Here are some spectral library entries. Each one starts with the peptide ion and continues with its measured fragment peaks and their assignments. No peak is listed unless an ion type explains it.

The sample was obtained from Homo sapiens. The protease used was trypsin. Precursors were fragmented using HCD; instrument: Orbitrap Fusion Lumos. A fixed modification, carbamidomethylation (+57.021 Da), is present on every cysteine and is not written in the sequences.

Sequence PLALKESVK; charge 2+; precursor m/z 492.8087
-----
129.102	19% y1-H2O
130.086	10% y1-NH3
147.113	20% y1
157.133	16% internal LA-CO
183.149	100% a2
185.128	8% internal LA
211.144	48% b2
282.181	26% b3
333.214	7% y3
387.739	11% y7^2
444.281	23% y8^2
462.257	9% y4
483.803	6% p-H2O^2
590.352	17% y5
703.434	14% y6
774.472	94% y7
887.556	24% y8
-----
Match confidence: 99%